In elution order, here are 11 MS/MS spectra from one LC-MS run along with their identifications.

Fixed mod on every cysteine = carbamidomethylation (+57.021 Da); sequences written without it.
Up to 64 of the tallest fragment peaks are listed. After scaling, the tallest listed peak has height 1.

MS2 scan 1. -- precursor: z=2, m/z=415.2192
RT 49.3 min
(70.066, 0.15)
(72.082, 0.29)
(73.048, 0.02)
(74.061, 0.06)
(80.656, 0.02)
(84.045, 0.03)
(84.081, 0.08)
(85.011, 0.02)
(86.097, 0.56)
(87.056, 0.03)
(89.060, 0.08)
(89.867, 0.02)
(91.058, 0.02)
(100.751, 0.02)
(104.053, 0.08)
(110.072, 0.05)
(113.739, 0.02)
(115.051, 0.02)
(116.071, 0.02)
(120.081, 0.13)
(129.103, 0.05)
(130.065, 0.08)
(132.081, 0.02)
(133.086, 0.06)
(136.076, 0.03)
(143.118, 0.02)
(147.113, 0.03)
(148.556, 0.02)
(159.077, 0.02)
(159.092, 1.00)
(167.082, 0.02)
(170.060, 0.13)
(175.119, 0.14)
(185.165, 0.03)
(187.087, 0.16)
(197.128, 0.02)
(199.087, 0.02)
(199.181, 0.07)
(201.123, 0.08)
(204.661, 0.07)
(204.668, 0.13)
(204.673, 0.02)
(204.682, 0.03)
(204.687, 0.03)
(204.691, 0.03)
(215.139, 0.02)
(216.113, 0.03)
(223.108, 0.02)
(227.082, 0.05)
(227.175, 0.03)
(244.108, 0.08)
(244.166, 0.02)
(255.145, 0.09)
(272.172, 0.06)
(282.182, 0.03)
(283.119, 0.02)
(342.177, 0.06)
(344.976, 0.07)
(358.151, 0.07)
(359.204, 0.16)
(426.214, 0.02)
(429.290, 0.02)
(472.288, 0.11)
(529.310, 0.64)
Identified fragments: 175.119 y1, 272.172 y2, 359.204 y3, 472.288 y4, 529.310 y5, 115.051 b2, 358.151 b4, 255.145 y2-NH3, 342.177 y3-NH3, 283.119 b3-H2O, 87.056 a2, 201.123 internal IS, 216.113 internal GW-CO, 244.108 internal GW, 70.066 immonium P, 86.097 immonium L/I, 159.092 immonium W
Putative peptide: GGWGISPR
Certainty: 0.90
Elemental formula: C37H56N12O10; Calculated monoisotopic mass: 828.4242 Da

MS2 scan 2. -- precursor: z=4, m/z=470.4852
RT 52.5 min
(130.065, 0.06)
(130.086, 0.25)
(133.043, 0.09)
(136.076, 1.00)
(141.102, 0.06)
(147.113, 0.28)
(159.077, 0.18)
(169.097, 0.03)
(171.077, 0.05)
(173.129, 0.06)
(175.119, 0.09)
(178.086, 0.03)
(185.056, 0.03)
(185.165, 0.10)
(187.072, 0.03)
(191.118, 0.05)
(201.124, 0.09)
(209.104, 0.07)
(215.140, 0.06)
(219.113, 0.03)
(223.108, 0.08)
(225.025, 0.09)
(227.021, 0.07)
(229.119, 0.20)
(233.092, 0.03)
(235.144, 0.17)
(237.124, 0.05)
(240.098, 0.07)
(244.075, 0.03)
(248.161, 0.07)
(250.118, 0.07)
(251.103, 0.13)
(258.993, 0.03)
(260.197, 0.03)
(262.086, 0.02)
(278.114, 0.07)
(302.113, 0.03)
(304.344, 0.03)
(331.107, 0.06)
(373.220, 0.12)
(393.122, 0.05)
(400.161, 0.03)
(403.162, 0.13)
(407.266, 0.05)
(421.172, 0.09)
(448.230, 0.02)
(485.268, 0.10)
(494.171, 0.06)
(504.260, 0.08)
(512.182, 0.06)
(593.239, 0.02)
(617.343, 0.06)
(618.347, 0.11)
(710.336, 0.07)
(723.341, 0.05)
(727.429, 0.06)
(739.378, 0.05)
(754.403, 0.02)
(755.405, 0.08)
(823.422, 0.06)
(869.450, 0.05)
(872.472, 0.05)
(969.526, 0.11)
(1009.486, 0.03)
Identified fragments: 147.113 y1, 260.197 y2, 407.266 y3, 872.472 y7, 969.526 y8, 485.268 y8++, 251.103 b2, 512.182 b4, 130.086 y1-NH3, 233.092 b2-H2O, 393.122 b3-H2O, 494.171 b4-H2O, 593.239 b5-H2O, 223.108 a2, 141.102 internal AP-CO, 159.077 internal DA-CO, 169.097 internal AP, 173.129 internal TV-CO, 187.072 internal DA, 201.124 internal TV, 229.119 internal ID, 244.075 internal CT-H2O, 262.086 internal CT, 710.336 internal PGHRDF, 133.043 immonium C(cam), 136.076 immonium Y
Putative peptide: YSCTVIDAPGHRDFIK
Certainty: 0.90
Elemental formula: C83H127N23O25S; Calculated monoisotopic mass: 1877.9094 Da

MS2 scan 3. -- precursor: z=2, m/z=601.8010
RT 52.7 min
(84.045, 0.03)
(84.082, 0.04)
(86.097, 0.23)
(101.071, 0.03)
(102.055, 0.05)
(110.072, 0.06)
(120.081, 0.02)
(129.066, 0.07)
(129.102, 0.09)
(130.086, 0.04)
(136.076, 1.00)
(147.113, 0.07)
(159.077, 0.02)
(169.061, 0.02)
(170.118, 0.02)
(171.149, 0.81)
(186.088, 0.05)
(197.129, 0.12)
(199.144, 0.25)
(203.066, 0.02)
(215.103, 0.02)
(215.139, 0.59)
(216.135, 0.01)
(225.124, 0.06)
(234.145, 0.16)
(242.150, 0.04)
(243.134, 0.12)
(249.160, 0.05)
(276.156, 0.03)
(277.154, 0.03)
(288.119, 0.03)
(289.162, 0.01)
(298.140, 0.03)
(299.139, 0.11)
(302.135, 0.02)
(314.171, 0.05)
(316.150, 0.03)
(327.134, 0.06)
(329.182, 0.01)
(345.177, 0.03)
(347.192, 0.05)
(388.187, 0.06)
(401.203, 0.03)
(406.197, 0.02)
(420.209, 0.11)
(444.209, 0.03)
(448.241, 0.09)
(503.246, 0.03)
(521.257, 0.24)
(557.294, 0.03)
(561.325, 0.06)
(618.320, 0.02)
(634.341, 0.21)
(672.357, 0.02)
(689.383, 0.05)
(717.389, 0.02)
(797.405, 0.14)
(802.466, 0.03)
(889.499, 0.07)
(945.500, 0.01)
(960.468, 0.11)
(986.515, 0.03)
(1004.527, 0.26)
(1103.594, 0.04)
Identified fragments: 147.113 y1, 234.145 y2, 420.209 y4, 521.257 y5, 634.341 y6, 797.405 y7, 960.468 y8, 243.134 b2, 406.197 b3, 129.102 y1-H2O, 130.086 y1-NH3, 216.135 y2-H2O, 345.177 y3-H2O, 503.246 y5-H2O, 225.124 b2-H2O, 388.187 b3-H2O, 102.055 a1, 215.139 a2, 159.077 internal TG, 249.160 internal IY-CO, 277.154 internal IY, 288.119 internal TGE, 299.139 internal YY-CO, 327.134 internal YY, 84.045 immonium E-H2O, 84.082 immonium K-NH3, 86.097 immonium L/I, 136.076 immonium Y
Putative peptide: EIYYITGESK
Certainty: 0.99
Elemental formula: C55H83N11O19; Calculated monoisotopic mass: 1201.5867 Da
Probably co-isolated: VVDSLQLTAEK, 2+, precursor 601.84. Ions: 199.144 b2, 276.156 y2, 314.171 b3, 347.192 y3, 401.203 b4, 448.241 y4, 561.325 y5, 689.383 y6, 802.466 y7, 889.499 y8, 1004.527 y9, 1103.594 y10

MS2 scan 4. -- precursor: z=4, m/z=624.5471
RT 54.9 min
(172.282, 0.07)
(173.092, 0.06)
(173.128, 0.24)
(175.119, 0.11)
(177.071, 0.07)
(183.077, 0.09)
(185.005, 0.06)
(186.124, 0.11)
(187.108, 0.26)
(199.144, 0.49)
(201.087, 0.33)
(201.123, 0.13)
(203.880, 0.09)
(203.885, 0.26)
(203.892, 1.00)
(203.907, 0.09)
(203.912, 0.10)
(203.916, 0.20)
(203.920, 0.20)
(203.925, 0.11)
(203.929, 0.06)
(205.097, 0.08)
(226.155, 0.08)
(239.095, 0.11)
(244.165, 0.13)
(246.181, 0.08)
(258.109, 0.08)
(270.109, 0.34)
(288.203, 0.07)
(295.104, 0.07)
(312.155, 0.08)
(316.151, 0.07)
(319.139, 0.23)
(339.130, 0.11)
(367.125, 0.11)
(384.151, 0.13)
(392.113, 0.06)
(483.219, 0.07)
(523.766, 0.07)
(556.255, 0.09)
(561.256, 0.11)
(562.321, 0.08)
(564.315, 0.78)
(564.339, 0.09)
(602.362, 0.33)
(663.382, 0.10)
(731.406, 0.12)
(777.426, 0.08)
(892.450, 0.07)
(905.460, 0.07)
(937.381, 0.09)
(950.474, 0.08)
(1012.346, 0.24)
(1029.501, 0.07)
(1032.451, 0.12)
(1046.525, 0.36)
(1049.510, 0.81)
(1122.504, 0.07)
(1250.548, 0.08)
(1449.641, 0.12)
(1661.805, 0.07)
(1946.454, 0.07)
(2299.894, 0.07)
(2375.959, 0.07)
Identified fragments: 246.181 y2, 564.315 y5, 663.382 y6, 777.426 y7, 892.450 y8, 1046.525 y10, 523.766 y10++, 187.108 b2, 316.151 b3, 937.381 b8, 561.256 b10++, 1250.548 b11, 1449.641 b13, 1029.501 y10-NH3, 1032.451 b9-H2O, 270.109 internal PGD, 319.139 internal GFN, 384.151 internal PGDN, 483.219 internal PGDNV
Putative peptide: SVEMHHESLAEAQPGDNVGFNVK
Certainty: 0.99
Elemental formula: C106H163N31O37S; Calculated monoisotopic mass: 2494.1547 Da

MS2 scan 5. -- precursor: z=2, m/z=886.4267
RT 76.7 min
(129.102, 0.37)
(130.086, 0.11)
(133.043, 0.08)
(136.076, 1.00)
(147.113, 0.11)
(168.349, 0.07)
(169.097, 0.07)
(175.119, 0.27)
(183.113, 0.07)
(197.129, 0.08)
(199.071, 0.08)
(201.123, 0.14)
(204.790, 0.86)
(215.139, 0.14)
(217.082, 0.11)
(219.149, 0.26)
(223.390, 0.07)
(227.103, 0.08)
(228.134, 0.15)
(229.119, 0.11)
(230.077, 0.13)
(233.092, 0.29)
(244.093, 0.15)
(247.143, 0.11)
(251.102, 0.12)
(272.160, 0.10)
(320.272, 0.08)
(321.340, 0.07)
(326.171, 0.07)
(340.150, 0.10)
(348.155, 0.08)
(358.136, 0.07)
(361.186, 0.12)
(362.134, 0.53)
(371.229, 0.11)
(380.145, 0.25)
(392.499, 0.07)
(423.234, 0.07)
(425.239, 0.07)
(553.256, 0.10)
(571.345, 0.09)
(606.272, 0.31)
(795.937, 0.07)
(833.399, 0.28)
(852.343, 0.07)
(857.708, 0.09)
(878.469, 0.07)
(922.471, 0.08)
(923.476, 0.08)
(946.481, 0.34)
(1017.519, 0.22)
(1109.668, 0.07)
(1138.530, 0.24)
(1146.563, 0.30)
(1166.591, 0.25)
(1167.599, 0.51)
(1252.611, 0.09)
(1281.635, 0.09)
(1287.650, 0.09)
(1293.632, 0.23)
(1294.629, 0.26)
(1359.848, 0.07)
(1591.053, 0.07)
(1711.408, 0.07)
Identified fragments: 147.113 y1, 606.272 y5, 833.399 y7, 946.481 y8, 1017.519 y9, 1146.563 y10, 1293.632 y11, 251.102 b2, 380.145 b3, 129.102 y1-H2O, 130.086 y1-NH3, 233.092 b2-H2O, 362.134 b3-H2O, 348.155 internal FEA, 136.076 immonium Y, 1294.629 y11 13C
Putative peptide: YSEVFEAINITNDEK
Certainty: 0.99
Elemental formula: C78H118N18O29; Calculated monoisotopic mass: 1770.8312 Da

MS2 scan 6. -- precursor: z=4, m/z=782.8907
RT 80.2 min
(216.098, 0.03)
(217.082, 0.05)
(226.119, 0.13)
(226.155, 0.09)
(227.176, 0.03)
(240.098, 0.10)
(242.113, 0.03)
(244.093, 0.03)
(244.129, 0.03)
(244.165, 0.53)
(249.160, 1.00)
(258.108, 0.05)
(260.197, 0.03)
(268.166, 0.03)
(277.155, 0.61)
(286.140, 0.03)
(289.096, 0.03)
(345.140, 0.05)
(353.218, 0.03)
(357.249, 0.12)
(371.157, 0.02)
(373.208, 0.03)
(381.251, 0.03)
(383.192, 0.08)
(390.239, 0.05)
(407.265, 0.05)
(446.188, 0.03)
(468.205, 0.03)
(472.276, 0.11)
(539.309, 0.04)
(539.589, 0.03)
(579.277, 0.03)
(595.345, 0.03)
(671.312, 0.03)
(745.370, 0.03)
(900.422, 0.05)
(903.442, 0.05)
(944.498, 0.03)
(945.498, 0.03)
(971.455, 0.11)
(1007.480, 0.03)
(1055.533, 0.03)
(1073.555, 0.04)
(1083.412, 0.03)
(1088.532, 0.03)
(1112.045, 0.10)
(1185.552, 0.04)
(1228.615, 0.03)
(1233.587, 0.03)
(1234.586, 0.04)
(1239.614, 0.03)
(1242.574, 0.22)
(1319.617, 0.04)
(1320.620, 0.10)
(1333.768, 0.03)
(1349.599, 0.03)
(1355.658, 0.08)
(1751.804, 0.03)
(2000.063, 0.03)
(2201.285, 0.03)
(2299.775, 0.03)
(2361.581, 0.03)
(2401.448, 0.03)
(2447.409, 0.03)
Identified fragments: 244.165 y2, 357.249 y3, 472.276 y4, 745.370 y7, 903.442 y9, 1349.599 y12, 971.455 y17++, 1112.045 y20++, 277.155 b2, 390.239 b3, 226.155 y2-H2O, 1320.620 b24-NH3++, 249.160 a2, 217.082 internal SE, 226.119 internal QP, 227.176 internal LI, 240.098 internal EQ-H2O, 258.108 internal EQ, 345.140 internal SEQ, 353.218 internal PIAA, 373.208 internal IATS, 446.188 internal TSEQ
Putative peptide: YLIATSEQPIAALHRDEWMSASADDLPK
Certainty: 0.90
Elemental formula: C138H214N36O45S; Calculated monoisotopic mass: 3127.5284 Da

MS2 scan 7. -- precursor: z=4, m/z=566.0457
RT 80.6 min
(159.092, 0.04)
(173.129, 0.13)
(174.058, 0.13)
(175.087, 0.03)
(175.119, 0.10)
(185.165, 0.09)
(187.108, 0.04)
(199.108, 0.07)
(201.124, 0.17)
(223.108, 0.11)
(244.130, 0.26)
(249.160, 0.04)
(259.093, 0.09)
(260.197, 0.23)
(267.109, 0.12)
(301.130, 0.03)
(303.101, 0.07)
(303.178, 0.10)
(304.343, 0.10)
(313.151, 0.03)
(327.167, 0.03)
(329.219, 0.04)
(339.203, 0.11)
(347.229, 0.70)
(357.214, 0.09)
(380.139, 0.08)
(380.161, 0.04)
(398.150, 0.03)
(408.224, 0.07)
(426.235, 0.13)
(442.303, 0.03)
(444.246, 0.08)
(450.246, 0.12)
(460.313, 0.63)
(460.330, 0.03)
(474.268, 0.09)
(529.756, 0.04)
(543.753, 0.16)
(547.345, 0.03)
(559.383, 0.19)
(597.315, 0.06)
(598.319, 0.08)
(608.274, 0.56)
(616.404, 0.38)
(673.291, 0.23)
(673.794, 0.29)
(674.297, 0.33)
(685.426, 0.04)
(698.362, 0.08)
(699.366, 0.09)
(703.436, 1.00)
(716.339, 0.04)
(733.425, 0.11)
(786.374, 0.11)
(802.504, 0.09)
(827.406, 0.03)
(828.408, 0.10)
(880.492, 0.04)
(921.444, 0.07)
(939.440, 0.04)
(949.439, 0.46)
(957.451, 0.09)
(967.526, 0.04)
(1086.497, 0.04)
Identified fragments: 260.197 y2, 347.229 y3, 460.313 y4, 559.383 y5, 616.404 y6, 703.436 y7, 802.504 y8, 673.291 b6, 786.374 b7, 949.439 b8, 1086.497 b9, 543.753 b9++, 608.274 b10++, 673.794 b11++, 329.219 y3-H2O, 442.303 y4-H2O, 685.426 y7-H2O, 921.444 a8, 173.129 internal IS-CO, 187.108 internal VS, 201.124 internal IS, 244.130 internal VSG, 267.109 internal HE, 301.130 internal YH, 357.214 internal IVSG, 380.139 internal HEM-H2O, 398.150 internal HEM, 674.297 b11++ 13C
Putative peptide: TREGNDLYHEMIVSGVISLK
Certainty: 0.99
Elemental formula: C98H161N27O32S; Calculated monoisotopic mass: 2260.1522 Da

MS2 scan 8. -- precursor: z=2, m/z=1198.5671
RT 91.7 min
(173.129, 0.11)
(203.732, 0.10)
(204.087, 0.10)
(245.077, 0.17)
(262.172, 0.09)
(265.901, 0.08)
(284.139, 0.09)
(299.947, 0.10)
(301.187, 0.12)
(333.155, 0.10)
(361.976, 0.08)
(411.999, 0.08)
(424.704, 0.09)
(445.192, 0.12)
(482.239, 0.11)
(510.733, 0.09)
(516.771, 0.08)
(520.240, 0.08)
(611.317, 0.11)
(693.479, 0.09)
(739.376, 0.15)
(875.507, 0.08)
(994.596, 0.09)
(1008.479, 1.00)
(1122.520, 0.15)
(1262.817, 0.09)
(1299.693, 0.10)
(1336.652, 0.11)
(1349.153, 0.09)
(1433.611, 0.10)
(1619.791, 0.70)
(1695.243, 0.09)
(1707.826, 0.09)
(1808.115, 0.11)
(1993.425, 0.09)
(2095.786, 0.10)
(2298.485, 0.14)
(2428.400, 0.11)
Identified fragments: 301.187 y3, 611.317 y5, 739.376 y7, 1008.479 y10, 1122.520 y11, 1336.652 y13, 1619.791 y15, 445.192 b4, 173.129 a2, 245.077 internal DE, 284.139 internal PW, 333.155 internal FGQ
Putative peptide: SLDEFGQPWTLNPGDGAFYGPK
Certainty: 0.90
Elemental formula: C111H154N26O34; Calculated monoisotopic mass: 2395.1121 Da

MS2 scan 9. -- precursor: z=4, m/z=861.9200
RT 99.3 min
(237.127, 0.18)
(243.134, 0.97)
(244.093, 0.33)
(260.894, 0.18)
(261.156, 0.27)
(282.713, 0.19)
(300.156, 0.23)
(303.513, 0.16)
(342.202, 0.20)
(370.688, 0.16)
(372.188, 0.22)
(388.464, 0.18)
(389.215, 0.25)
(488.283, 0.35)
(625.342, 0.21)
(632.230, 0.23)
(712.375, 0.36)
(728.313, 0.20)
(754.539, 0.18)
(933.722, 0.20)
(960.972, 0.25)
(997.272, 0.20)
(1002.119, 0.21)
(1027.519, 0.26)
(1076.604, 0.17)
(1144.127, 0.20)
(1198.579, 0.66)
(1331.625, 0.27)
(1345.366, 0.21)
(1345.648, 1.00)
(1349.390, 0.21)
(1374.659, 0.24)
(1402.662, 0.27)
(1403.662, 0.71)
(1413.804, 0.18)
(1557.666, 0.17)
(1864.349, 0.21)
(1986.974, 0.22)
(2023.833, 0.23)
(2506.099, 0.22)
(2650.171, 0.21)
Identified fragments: 261.156 y2, 389.215 y3, 488.283 y4, 625.342 y5, 712.375 y6, 1027.519 y9, 1198.579 y11, 1345.648 y12, 300.156 b3, 1331.625 b12, 1402.662 b13, 372.188 y3-NH3, 1374.659 a13, 244.093 internal DGA, 342.202 internal LEV
Putative peptide: ALDALREFNEDGALEVLDQFGNSDLSHVQNK
Certainty: 0.90
Elemental formula: C148H230N42O53; Calculated monoisotopic mass: 3443.6593 Da

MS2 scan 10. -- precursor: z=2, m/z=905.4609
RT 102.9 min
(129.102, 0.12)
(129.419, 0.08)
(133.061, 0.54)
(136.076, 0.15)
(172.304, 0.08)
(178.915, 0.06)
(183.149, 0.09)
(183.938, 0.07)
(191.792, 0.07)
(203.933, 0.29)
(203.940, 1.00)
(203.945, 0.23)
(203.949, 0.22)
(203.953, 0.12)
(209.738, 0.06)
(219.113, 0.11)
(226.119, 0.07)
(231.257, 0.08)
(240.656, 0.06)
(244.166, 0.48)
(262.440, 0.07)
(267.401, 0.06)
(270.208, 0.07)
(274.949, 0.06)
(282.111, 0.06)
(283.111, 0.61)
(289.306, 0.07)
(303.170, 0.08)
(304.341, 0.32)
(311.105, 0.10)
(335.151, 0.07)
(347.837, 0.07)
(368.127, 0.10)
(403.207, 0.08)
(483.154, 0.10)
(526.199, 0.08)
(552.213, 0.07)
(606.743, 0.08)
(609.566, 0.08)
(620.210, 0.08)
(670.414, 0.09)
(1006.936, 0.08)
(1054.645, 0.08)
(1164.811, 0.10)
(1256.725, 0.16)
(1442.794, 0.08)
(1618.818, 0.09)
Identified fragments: 244.166 y2, 670.414 y6, 1054.645 y10, 1256.725 y12, 1442.794 y14, 311.105 b2, 368.127 b3, 483.154 b4, 129.102 y1-H2O, 283.111 a2, 136.076 immonium Y
Putative peptide: M[Oxidation]YGDAAMTALVLEALPK
Certainty: 0.90
Elemental formula: C80H132N18O25S2; Calculated monoisotopic mass: 1808.9052 Da

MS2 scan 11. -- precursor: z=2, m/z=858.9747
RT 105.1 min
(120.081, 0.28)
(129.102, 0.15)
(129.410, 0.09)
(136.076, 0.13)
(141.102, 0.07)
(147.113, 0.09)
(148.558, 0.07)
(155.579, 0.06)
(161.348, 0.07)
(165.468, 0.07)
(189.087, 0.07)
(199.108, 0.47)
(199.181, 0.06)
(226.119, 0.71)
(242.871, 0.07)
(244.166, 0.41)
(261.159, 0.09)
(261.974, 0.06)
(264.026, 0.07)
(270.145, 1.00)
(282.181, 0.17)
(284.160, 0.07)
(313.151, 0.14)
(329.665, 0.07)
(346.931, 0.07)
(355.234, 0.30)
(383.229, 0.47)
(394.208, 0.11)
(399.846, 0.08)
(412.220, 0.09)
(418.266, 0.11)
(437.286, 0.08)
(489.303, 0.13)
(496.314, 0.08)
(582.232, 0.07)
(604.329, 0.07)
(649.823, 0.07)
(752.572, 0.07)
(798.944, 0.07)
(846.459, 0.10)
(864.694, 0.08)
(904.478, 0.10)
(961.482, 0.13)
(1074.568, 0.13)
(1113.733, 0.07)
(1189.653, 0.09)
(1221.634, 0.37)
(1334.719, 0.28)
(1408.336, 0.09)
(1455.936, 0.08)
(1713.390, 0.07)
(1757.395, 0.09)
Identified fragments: 147.113 y1, 418.266 y4, 489.303 y5, 604.329 y6, 846.459 y8, 961.482 y9, 1074.568 y10, 1221.634 y11, 1334.719 y12, 199.108 b2, 270.145 b3, 383.229 b4, 496.314 b5, 129.102 y1-H2O, 355.234 a4, 261.159 internal IF, 282.181 internal PAI, 120.081 immonium F
Putative peptide: TPAIIFIDELDAIGTK
Certainty: 0.99
Elemental formula: C79H129N17O25; Calculated monoisotopic mass: 1715.9346 Da

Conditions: The proteins had been digested by trypsin. For these measurements the instrument was Q Exactive.